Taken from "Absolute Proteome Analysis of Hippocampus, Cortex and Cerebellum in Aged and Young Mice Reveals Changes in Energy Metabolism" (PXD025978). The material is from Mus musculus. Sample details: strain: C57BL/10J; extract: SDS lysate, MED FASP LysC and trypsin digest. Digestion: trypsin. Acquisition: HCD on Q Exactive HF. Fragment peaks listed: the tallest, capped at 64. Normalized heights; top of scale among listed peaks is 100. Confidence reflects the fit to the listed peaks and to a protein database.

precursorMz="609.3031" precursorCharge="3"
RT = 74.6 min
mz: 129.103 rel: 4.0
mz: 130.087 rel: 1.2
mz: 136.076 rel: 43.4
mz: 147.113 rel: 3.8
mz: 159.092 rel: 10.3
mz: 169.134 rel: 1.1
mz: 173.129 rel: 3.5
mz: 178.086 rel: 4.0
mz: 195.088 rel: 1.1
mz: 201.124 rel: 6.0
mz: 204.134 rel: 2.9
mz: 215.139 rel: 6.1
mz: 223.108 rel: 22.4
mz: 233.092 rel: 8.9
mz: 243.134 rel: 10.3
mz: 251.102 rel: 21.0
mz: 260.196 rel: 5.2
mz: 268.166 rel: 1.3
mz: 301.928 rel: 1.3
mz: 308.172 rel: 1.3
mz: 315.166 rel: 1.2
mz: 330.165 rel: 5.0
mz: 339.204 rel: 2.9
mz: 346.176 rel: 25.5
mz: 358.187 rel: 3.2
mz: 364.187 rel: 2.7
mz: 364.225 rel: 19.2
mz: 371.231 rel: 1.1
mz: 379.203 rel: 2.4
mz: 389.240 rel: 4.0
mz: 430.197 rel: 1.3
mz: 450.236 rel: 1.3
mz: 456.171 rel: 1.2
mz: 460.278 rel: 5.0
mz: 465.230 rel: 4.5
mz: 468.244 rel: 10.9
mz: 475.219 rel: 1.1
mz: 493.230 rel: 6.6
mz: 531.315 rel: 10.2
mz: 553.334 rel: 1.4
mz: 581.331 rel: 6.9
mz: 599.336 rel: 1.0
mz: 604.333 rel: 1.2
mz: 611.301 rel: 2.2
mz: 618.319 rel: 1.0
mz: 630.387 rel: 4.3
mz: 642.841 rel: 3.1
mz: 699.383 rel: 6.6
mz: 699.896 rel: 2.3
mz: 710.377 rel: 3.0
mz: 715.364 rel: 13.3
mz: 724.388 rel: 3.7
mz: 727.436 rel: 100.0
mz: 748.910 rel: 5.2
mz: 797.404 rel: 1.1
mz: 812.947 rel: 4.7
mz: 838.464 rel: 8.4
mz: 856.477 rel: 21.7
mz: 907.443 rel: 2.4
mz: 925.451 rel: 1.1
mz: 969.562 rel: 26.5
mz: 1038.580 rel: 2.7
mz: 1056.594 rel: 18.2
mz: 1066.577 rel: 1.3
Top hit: GHIATMLNSWPEDNIK (0.90)
Calculated monoisotopic mass: 1824.8829 Da | Mass error: +2.5 ppm | Explained intensity: 11% | Cleavages seen: 10 of 15 | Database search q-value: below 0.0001 | From protein: NADP-dependent malic enzyme, mitochondrial (Me3, Q8BMF3) | Location: 166-181 | Measured neutral mass: 1824.887 Da | Stretches of unproven order: G1-H2, T5-M6, N8-S9, E12-N14
Fragment ions:
mz: 129.103 rel: 4.0 ann: y(1)-H2O
mz: 130.087 rel: 1.2 ann: y(1)-NH3
mz: 136.076 rel: 43.4 ann: ?
mz: 147.113 rel: 3.8 ann: y(1)
mz: 159.092 rel: 10.3 ann: Imm-W
mz: 169.134 rel: 1.1 ann: ?
mz: 173.129 rel: 3.5 ann: ?
mz: 178.086 rel: 4.0 ann: ?
mz: 195.088 rel: 1.1 ann: b(2)
mz: 201.124 rel: 6.0 ann: ?
mz: 204.134 rel: 2.9 ann: ?
mz: 215.139 rel: 6.1 ann: ?
mz: 223.108 rel: 22.4 ann: ?
mz: 233.092 rel: 8.9 ann: ?
mz: 243.134 rel: 10.3 ann: ?
mz: 251.102 rel: 21.0 ann: ?
mz: 260.196 rel: 5.2 ann: y(2)
mz: 268.166 rel: 1.3 ann: ?
mz: 301.928 rel: 1.3 ann: ?
mz: 308.172 rel: 1.3 ann: b(3)
mz: 315.166 rel: 1.2 ann: ?
mz: 330.165 rel: 5.0 ann: ?
mz: 339.204 rel: 2.9 ann: ?
mz: 346.176 rel: 25.5 ann: ?
mz: 358.187 rel: 3.2 ann: y(6)²⁺
mz: 364.187 rel: 2.7 ann: ?
mz: 364.225 rel: 19.2 ann: ?
mz: 371.231 rel: 1.1 ann: ?
mz: 379.203 rel: 2.4 ann: b(4)
mz: 389.240 rel: 4.0 ann: ?
mz: 430.197 rel: 1.3 ann: ?
mz: 450.236 rel: 1.3 ann: ?
mz: 456.171 rel: 1.2 ann: ?
mz: 460.278 rel: 5.0 ann: ?
mz: 465.230 rel: 4.5 ann: ?
mz: 468.244 rel: 10.9 ann: ?
mz: 475.219 rel: 1.1 ann: ?
mz: 493.230 rel: 6.6 ann: ?
mz: 531.315 rel: 10.2 ann: ?
mz: 553.334 rel: 1.4 ann: ?
mz: 581.331 rel: 6.9 ann: ?
mz: 599.336 rel: 1.0 ann: ?
mz: 604.333 rel: 1.2 ann: ?
mz: 611.301 rel: 2.2 ann: b(6)
mz: 618.319 rel: 1.0 ann: y(5)
mz: 630.387 rel: 4.3 ann: ?
mz: 642.841 rel: 3.1 ann: ?
mz: 699.383 rel: 6.6 ann: ?
mz: 699.896 rel: 2.3 ann: ?
mz: 710.377 rel: 3.0 ann: ?
mz: 715.364 rel: 13.3 ann: y(6)
mz: 724.388 rel: 3.7 ann: b(7)
mz: 727.436 rel: 100.0 ann: ?
mz: 748.910 rel: 5.2 ann: ?
mz: 797.404 rel: 1.1 ann: ?
mz: 812.947 rel: 4.7 ann: ?
mz: 838.464 rel: 8.4 ann: ?
mz: 856.477 rel: 21.7 ann: ?
mz: 907.443 rel: 2.4 ann: b(9)-H2O
mz: 925.451 rel: 1.1 ann: b(9)
mz: 969.562 rel: 26.5 ann: ?
mz: 1038.580 rel: 2.7 ann: ?
mz: 1056.594 rel: 18.2 ann: ?
mz: 1066.577 rel: 1.3 ann: ?